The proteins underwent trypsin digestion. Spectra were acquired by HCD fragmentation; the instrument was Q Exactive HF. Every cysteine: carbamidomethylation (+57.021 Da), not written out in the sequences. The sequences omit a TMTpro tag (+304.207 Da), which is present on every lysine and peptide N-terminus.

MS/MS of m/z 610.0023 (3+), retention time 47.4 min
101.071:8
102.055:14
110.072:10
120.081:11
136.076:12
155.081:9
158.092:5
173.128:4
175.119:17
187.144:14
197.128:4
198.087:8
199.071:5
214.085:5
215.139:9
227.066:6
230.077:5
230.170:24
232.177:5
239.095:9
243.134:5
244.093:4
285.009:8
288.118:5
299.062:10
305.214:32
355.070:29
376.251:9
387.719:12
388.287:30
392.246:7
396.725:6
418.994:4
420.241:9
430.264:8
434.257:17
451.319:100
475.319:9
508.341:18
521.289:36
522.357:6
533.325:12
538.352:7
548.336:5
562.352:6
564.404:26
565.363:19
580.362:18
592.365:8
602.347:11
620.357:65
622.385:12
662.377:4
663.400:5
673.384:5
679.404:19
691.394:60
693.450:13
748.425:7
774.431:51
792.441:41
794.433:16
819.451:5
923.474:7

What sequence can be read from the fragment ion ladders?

Given a precursor m/z of 610.0023 and a charge of 3+, the neutral mass equals 1826.985 Da.

y series, read from the C-terminus, beginning at water plus a proton (19.018):
y1 451.319: +432.301 = K(+304.21)
y2 565.363: +114.044 = N
y3 622.385: +57.022 = G
y4 679.404: +57.019 = G
y5 794.433: +115.029 = D
y6 923.474: +129.041 = E
Step from the final y ion to the whole peptide (MH+): 904.52 = an unassigned stretch

b series | from N-terminus | start H+ (1.007):
b1 392.246: +391.239 = S with the terminal +304.21
b2 521.289: +129.043 = E
b3 620.357: +99.068 = V
b4 691.394: +71.037 = A
b5 792.441: +101.047 = T

Given the precursor mass, the b ion at 792.441 and the y ion at 923.474 break bonds that are 113.08 apart: L/I

Record: peptide SEVATIEDGGNK, matched; mass 1826.987 Da, calculated. Telling L from I takes more than these masses.

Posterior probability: 99%
Peak identities: 102.055 -> E immonium | 187.144 -> internal TI-CO | 197.128 -> internal TI-H2O | 215.139 -> internal TI | 230.077 -> internal DGG | 243.134 -> internal IE | 305.214 -> whole tag | 392.246 -> b1 | 451.319 -> y1 | 521.289 -> b2 | 548.336 -> y2-NH3 | 565.363 -> y2 | 592.365 -> a3 | 602.347 -> b3-H2O | 620.357 -> b3 | 622.385 -> y3 | 662.377 -> y4-NH3 | 663.400 -> a4 | 673.384 -> b4-H2O | 679.404 -> y4 | 691.394 -> b4 | 774.431 -> b5-H2O | 792.441 -> b5 | 794.433 -> y5 | 923.474 -> y6